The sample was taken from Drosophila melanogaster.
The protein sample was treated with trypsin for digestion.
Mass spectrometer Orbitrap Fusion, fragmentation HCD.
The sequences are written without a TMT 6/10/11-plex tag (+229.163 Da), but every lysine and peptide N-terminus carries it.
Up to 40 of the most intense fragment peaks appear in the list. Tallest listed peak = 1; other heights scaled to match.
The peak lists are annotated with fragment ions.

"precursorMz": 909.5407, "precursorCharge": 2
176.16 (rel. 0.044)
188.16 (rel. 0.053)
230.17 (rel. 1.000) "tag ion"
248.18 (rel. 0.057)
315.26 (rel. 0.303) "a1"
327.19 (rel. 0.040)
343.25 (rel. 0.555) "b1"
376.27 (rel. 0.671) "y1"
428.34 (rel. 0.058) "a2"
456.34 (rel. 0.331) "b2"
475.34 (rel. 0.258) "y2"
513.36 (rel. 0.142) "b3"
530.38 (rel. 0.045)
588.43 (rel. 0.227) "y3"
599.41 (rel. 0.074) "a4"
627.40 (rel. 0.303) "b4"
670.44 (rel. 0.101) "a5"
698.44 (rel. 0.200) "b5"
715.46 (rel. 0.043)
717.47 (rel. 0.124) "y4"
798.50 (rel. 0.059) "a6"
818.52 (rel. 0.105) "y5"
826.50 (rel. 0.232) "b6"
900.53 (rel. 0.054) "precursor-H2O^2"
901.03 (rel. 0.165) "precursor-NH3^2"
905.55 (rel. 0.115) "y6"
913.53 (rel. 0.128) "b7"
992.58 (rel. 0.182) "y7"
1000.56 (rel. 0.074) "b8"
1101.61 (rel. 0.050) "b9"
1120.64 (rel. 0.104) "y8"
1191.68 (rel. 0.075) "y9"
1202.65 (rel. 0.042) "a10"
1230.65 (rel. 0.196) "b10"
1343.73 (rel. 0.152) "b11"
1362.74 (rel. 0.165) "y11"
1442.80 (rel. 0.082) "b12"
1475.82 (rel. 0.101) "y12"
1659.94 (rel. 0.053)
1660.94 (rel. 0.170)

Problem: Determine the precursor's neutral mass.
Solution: Neutral mass: 1817.067 Da; formula: (m/z − 1.00728) × 2.

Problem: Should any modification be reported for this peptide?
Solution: Modifications to report: none.

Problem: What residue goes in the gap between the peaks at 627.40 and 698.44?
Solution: The gap is 71.04, which matches alanine (A), residue mass 71.04.

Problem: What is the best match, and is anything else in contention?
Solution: LLGNAQSSTELVK (secure, 99%)

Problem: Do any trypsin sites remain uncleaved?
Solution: No missed sites.

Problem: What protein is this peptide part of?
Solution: Muscle-specific protein 300 kDa (Msp300, M9MRD1), residues 11927 to 11939.

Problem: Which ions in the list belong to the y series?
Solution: y1, y2, y3, y4, y5, y6, y7, y8, y9, y11 and y12.

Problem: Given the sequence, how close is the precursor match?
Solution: The m/z calculates to 909.5405, so the error is +0.2 ppm.